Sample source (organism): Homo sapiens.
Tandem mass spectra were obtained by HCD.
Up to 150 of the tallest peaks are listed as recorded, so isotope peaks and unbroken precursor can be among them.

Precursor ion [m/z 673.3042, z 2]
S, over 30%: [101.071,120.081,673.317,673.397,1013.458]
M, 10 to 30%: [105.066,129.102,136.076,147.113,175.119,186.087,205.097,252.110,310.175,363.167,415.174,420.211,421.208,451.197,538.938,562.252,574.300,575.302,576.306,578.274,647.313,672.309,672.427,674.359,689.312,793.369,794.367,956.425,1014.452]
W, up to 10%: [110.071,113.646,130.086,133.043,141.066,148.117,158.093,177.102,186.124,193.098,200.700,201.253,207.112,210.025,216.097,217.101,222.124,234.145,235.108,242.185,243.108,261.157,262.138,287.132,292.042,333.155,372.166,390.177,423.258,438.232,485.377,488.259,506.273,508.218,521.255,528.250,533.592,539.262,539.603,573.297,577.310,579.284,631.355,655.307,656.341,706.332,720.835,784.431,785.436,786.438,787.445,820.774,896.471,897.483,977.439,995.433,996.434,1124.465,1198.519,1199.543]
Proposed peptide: FGQGYSQGTGTDK (almost certain)
Mass error: -0.6 ppm; Explained intensity: 39%; Bond coverage: 11 of 12; From protein: Saccharopine dehydrogenase-like oxidoreductase (SCCPDH, Q8NBX0); Location: 341-353; Order not fixed by the main ion series: G10-T11
Fragment assignments: imm(F) = 120.08, imm(Q) = 101.07, y10 = 1013.46, y1-H2O = 129.10, y8 = 793.37, y6 = 578.27, y1 = 147.11, y4 = 420.21, b2 = 205.10, y9 = 956.43, y7-NH3 = 689.31, y11-H2O++ = 562.25, y8 isotope = 794.37, imm(Y) = 136.08, int GTG = 216.10, y2 = 262.14, a2 = 177.10, y5 = 521.26, b4-H2O = 372.17, y1-NH3 = 130.09, y12 = 1198.52, b3 = 333.16, y10-H2O = 995.43, y7 = 706.33, y10-H2O isotope = 996.43, int GQG = 243.11, int GTG isotope = 217.10, int QGT = 287.13, y11-NH3 = 1124.47, b4 = 390.18, y1 isotope = 148.12